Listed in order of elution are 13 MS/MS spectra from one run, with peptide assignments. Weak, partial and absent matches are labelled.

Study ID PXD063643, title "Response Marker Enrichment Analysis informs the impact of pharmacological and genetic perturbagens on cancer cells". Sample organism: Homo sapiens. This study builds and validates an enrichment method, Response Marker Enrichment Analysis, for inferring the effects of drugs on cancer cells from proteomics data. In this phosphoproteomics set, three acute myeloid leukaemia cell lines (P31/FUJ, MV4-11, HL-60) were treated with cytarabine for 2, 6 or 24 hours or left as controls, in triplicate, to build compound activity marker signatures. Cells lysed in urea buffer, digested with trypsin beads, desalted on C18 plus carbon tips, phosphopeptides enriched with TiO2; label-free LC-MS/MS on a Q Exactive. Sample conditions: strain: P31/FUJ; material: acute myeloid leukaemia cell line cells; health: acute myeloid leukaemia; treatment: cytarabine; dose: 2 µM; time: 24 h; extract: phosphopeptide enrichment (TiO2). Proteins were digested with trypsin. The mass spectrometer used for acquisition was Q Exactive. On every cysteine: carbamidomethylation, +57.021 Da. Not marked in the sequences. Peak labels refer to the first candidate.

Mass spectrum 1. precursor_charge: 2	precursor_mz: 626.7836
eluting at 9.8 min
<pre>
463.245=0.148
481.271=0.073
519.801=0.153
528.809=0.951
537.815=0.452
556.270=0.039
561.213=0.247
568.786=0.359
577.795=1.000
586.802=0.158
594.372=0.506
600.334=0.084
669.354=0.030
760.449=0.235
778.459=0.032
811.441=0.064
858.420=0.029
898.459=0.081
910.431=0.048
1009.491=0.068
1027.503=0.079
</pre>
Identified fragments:
594.372 y5
858.420 y7
760.449 y7-H3PO4
561.213 b5-H3PO4
577.795 prec-H3PO4++
Putative peptide: RAS(ph)PS(ph)PPPKR
Probability: 0.60
Alternative assignments: something else (prob. 0.40)

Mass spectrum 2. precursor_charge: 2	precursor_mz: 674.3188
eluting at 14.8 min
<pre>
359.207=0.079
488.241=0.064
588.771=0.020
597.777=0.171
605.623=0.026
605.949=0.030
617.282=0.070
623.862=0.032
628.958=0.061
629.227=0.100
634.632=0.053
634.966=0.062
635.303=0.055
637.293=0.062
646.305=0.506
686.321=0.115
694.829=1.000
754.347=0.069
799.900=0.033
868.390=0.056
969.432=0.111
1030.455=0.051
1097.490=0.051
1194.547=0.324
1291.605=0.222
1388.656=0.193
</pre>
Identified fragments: none made
Putative peptide: unassigned

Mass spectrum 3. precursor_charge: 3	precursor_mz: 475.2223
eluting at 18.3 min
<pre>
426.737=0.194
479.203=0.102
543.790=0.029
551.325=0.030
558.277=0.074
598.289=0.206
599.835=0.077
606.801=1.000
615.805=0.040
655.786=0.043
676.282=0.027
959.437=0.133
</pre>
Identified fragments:
479.203 y4
655.786 y11++
551.325 b5
676.282 y6-H3PO4
959.437 y9-H3PO4
558.277 y10-H3PO4++
606.801 y11-H3PO4++
Putative peptide: IPRPSVS(ph)QGCSR
Probability: 0.65
Alternative assignments: IPRPS(ph)VSQGCSR (prob. 0.25)
Protein's organism: Homo sapiens

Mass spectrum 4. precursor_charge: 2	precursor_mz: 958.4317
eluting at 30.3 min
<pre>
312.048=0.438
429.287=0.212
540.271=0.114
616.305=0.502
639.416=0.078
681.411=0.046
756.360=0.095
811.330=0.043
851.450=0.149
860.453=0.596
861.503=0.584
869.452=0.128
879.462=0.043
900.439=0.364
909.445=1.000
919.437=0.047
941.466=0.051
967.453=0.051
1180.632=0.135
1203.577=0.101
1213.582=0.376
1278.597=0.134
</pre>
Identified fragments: none made
Putative peptide: unknown

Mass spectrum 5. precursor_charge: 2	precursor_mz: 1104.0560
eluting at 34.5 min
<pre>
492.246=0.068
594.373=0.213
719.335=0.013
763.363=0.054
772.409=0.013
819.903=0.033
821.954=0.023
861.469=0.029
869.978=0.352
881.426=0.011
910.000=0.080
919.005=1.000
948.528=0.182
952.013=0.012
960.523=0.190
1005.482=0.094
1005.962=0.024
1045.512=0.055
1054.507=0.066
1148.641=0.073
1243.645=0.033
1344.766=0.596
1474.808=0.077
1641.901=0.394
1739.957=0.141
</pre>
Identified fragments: none made
Putative peptide: no reliable match

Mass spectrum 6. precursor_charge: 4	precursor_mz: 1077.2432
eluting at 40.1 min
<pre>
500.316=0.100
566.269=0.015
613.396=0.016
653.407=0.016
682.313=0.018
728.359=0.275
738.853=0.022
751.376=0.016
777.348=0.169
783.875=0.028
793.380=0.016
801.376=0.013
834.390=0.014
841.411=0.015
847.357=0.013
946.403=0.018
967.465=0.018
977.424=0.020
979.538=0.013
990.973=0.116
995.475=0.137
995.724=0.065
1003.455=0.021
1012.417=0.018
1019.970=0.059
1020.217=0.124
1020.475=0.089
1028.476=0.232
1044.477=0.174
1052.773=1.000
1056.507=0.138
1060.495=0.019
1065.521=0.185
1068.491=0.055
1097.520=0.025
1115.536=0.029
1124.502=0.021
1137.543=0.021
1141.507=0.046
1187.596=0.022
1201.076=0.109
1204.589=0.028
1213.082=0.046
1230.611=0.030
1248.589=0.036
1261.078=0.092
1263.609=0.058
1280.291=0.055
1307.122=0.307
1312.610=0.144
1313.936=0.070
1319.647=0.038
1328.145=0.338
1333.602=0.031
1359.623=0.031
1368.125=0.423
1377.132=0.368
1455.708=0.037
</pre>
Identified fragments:
751.376 y6
967.465 y8
1141.507 y10
777.348 y16++
1137.543 b10
1312.610 b23++
1377.132 b24++
653.407 y6-H3PO4
1124.502 y10-NH3
1187.596 y12-H3PO4
1455.708 y16-H3PO4
728.359 y16-H3PO4++
990.973 y21-H3PO4++
1201.076 y24-H3PO4++
1065.521 b19-H3PO4++
1263.609 b23-H3PO4++
1328.145 b24-H3PO4++
1368.125 b24-H2O++
Putative peptide: ETPQGELRPEVVEDEVPRS(ph)PVAEEPGGGGSSSSEAKLS(ph)PR
Probability: 0.35
Alternative assignments: ET(ph)PQGELRPEVVEDEVPRSPVAEEPGGGGSSSSEAKLS(ph)PR (prob. 0.20); something else (prob. 0.45)

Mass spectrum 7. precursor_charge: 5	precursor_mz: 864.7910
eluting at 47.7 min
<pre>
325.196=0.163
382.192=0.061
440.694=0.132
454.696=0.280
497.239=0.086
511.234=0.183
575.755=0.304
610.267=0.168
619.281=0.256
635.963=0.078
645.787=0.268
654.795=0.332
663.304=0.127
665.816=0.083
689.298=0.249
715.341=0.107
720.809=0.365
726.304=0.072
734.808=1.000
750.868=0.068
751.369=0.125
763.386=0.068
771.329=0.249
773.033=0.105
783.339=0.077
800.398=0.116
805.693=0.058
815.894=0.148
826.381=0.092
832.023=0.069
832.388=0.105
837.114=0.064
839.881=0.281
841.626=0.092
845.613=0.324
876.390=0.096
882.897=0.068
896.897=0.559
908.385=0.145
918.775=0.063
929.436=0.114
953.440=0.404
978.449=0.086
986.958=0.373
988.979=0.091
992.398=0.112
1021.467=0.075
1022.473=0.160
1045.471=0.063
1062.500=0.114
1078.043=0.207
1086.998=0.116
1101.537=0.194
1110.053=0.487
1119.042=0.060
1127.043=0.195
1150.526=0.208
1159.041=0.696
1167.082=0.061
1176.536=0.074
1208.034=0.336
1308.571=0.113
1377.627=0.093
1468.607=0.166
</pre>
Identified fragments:
763.386 y6
382.192 y6++
1208.034 y20++
805.693 y20+++
771.329 b7
908.385 b8
454.696 b8++
1021.467 b9
511.234 b9++
1150.526 b10
575.755 b10++
619.281 b11++
1308.571 b12
654.795 b12++
1468.607 b13
734.808 b13++
783.339 b14++
839.881 b15++
896.897 b16++
953.440 b17++
635.963 b17+++
1159.041 y20-H3PO4++
610.267 b11-H2O++
645.787 b12-H2O++
726.304 b13-NH3++
Putative peptide: DREGPTDHLESACPLNLPLQNNHT(ph)AADM(ox)YLSPVRS(ph)PK
Probability: 0.80
Alternative assignments: DREGPTDHLESACPLNLPLQNNHTAADM(ox)YLS(ph)PVRS(ph)PK (prob. 0.05); something else (prob. 0.15)
Protein's organism: Homo sapiens

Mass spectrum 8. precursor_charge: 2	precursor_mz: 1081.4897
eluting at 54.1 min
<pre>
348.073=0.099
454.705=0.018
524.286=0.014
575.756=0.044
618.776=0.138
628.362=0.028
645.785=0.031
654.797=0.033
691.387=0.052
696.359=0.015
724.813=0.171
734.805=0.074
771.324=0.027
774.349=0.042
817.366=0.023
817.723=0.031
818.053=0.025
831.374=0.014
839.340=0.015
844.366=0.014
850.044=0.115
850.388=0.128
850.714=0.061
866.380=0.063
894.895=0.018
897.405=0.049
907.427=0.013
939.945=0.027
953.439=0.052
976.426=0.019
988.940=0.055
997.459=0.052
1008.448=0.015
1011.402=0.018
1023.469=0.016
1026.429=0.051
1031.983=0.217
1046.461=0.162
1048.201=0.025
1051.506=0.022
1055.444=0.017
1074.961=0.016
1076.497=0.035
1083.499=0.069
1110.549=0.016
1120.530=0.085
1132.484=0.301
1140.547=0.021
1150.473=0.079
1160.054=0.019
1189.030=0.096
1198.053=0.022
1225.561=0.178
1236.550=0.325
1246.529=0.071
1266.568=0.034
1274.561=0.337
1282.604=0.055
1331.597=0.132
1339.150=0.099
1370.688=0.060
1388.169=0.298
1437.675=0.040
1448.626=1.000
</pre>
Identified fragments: none made
Putative peptide: no reliable match

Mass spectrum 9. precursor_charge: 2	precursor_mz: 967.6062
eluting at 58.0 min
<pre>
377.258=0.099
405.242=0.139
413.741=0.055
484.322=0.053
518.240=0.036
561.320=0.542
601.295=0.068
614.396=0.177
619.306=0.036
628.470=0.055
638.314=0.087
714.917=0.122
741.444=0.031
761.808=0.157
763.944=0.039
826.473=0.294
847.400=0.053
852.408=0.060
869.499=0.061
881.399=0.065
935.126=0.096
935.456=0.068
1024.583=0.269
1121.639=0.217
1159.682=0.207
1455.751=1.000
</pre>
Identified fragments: none made
Putative peptide: unknown

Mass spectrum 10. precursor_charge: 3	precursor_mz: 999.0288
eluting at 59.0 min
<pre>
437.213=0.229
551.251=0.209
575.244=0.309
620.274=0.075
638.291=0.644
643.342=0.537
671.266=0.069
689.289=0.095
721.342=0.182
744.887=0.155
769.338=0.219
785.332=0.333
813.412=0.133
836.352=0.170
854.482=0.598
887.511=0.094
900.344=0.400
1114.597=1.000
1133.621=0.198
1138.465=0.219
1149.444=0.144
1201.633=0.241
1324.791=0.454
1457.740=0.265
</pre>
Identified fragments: none made
Putative peptide: no confident match

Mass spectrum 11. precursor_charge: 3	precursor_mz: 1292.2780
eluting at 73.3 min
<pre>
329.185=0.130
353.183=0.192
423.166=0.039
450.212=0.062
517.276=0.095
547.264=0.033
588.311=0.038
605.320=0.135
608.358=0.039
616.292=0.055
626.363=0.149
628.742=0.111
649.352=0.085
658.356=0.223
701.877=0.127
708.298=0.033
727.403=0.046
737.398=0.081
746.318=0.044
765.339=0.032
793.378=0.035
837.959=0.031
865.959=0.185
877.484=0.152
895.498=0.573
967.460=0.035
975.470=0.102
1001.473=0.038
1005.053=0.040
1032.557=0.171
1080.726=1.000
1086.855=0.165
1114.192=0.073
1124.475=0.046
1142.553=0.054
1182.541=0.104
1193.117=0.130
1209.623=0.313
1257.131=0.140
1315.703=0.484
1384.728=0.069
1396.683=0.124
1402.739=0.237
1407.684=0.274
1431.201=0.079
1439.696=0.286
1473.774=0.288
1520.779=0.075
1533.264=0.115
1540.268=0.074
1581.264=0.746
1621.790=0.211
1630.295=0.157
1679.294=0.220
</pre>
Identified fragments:
626.363 y6
727.403 y7
895.498 y9
1032.557 y10
1315.703 y13
658.356 y13++
1402.739 y14
701.877 y14++
1473.774 y15
737.398 y15++
865.959 y18++
1193.117 y23++
1257.131 y24++
1439.696 y27++
1581.264 y29++
353.183 b3
608.358 y6-H2O
877.484 y9-H2O
649.352 y13-H2O++
1384.728 y14-H2O
1431.201 y27-NH3++
Putative peptide: (pyro)-QIQPS(ph)PPWSYDQSYQYLGSIASPSVHPATPISPGR
Probability: 0.90
Protein's organism: Homo sapiens

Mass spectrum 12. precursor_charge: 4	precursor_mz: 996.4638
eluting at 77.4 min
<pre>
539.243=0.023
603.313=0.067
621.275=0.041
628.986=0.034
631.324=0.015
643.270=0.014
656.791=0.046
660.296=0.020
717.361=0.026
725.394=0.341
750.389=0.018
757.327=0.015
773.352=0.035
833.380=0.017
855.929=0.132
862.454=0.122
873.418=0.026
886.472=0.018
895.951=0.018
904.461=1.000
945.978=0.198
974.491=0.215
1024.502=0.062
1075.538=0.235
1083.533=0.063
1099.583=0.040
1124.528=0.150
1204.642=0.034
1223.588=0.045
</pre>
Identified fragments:
725.394 y7
862.454 y8
1204.642 y12
855.929 y16++
904.461 y17++
603.313 y17+++
1124.528 y21++
886.472 b8
1099.583 b10
895.951 y17-NH3++
945.978 y18-H3PO4++
974.491 y19-H3PO4++
1075.538 y21-H3PO4++
660.296 internal PNGDYL
Putative peptide: LLPNGDYLNVS(ph)PSDAVTTGT(ph)PPDFFSAALHPGGEPLR
Probability: 0.60
Alternative assignments: LLPNGDYLNVSPS(ph)DAVTTGT(ph)PPDFFSAALHPGGEPLR (prob. 0.20); something else (prob. 0.20)

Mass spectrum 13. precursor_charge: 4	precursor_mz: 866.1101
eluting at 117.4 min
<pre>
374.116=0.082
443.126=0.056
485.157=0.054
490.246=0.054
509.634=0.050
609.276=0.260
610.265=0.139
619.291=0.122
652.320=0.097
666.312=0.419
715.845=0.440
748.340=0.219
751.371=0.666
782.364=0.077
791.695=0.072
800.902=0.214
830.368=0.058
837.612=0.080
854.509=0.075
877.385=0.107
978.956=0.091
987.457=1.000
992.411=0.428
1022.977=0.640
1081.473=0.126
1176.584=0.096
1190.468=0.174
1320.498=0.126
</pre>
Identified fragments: none made
Putative peptide: no reliable match